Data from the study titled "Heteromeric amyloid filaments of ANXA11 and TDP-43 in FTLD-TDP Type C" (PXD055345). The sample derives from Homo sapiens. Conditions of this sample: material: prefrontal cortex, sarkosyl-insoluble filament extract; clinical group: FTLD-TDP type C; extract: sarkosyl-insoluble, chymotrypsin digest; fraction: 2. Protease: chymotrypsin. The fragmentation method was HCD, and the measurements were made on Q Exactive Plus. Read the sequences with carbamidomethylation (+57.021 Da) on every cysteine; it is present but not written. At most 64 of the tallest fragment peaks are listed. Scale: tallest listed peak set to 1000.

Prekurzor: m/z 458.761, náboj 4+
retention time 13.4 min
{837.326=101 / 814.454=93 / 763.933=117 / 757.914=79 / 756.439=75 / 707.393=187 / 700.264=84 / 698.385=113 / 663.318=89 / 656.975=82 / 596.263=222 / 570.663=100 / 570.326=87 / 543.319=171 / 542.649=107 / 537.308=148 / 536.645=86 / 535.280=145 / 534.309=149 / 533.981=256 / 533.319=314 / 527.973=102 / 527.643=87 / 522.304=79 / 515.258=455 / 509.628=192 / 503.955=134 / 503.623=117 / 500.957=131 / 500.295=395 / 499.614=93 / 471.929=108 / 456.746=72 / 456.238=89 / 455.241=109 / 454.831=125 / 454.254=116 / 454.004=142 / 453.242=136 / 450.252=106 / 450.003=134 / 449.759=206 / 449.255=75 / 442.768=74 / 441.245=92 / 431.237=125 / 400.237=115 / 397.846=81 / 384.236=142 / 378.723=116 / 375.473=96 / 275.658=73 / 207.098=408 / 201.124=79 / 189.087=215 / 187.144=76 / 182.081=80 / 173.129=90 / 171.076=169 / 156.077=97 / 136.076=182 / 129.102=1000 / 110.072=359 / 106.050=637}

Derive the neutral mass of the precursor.
1831.015 Da, where the mass equals 4 times (m/z − 1.00728).

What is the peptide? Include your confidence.
1) DRKDIKKGEKNTIVTS	99%

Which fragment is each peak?
106.050 y1; 515.258 b4; 207.098 y2; 189.087 y2-18; 509.628 b13(3+); 707.393 b12(2+); 763.933 b13(2+); 454.254 parent-18(4+); 378.723 b6(2+); 400.237 b3; 698.385 b12-18(2+); 471.929 b12(3+); 542.649 b14(3+); 756.439 b6; 442.768 b7(2+)

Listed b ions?
b3, b4, b6, b7, b12, b13 and b14.

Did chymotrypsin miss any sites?
Count: 0.

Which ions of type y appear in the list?
y1 and y2.